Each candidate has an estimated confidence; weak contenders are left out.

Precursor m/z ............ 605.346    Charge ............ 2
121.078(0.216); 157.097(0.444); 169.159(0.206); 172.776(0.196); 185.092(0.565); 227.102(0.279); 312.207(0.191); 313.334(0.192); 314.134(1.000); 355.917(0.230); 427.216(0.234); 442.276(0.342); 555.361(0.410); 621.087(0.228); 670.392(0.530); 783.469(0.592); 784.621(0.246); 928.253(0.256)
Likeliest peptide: SPEIIDLPLGR, probability 99%
Modified residues: none
Precursor neutral mass: 1208.677 Da
Residues whose order the peaks leave open: S1-P2, P8-R11
Marked peaks:
157.097 a2
185.092 b2
227.102 int PE
314.134 b3
427.216 b4
442.276 y4
555.361 y5
670.392 y6
783.469 y7

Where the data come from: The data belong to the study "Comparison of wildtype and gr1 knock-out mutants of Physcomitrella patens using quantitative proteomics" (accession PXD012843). The origin of the sample is Physcomitrium patens. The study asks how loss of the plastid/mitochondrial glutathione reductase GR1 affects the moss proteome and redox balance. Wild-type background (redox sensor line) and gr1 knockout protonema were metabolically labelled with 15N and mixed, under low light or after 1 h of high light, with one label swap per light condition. Proteins were cut into peptides with trypsin. The spectra come from Q Exactive, and fragmentation was by HCD.